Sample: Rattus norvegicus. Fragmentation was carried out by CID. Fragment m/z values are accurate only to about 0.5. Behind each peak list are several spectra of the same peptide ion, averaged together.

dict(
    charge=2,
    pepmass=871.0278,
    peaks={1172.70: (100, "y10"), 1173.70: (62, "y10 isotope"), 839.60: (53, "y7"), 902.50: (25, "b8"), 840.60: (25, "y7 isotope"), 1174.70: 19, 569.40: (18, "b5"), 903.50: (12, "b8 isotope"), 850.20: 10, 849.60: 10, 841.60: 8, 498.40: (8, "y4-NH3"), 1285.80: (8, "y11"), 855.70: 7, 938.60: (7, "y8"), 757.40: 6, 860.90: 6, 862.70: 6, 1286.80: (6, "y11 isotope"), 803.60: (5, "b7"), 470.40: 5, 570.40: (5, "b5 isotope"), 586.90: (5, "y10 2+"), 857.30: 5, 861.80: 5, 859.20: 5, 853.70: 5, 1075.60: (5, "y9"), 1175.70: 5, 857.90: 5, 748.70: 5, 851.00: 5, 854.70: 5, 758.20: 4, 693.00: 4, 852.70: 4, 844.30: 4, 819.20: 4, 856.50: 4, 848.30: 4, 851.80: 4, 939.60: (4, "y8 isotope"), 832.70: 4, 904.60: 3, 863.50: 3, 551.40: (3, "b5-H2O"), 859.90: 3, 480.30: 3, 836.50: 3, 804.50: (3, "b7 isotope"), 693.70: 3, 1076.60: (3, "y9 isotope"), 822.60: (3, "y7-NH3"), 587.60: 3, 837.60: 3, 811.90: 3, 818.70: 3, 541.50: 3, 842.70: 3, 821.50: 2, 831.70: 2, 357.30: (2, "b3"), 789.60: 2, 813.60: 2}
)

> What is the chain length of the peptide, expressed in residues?
15 residues.

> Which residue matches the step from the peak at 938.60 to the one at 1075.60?
For a gap of 137.00, the match is histidine (H), with residue mass 137.06.

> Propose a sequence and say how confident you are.
#1 VKEVLPHVPLNVIQR (99%)

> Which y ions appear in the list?
y7, y8, y9, y10 and y11.

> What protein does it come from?
Lipid droplet-regulating VLDL assembly factor AUP1 (Aup1, A1L134), residues 304 to 318.